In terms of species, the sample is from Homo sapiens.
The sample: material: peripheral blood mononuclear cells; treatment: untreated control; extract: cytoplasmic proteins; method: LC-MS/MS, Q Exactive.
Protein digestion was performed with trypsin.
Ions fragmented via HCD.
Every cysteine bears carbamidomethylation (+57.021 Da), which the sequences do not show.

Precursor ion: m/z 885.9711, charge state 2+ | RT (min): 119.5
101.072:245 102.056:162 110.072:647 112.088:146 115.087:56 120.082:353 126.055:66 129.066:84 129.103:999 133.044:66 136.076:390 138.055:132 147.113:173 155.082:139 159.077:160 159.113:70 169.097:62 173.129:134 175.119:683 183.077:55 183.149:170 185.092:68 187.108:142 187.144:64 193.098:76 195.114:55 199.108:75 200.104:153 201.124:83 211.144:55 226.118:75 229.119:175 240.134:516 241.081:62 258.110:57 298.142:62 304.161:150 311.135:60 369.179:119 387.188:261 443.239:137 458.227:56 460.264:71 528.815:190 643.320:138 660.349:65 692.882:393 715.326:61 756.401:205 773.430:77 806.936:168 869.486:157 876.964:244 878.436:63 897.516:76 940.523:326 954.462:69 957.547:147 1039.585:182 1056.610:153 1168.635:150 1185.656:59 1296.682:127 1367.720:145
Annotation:
101.072	Q immonium
102.056	E immonium
112.088	R-NH3 immonium
159.077	b2
159.113	internal-SV-CO
169.097	internal-SV-H2O
175.119	y1
187.108	internal-SV
200.104	internal-AQ
201.124	internal-VE-CO
229.119	internal-VE
240.134	b3-H2O
258.110	internal-QE
304.161	y2
369.179	b4-H2O
387.188	b4
443.239	y3-NH3
458.227	b5
460.264	y3
528.815	y9²⁺
643.320	y5-NH3
660.349	y5
692.882	y12²⁺
715.326	b7
756.401	y6-NH3
773.430	y6
806.936	y14²⁺
869.486	y7-NH3
876.964	parent-H2O²⁺
940.523	y8-NH3
957.547	y8
1039.585	y9-NH3
1056.610	y9
1168.635	y10-NH3
1185.656	y10
1296.682	y11-NH3
1367.720	y12-NH3
Peptide call: ASVEAQEVALLAERER
Reliability: 0.99
Close rivals: none in contention
Modified residues: none
Chemical formula: C74H127N23O27
Taxon: Homo sapiens
Precursor neutral mass: 1769.928 Da
Stretches of unproven order: A1-S2, V3-E4, A9-L10, A12-E13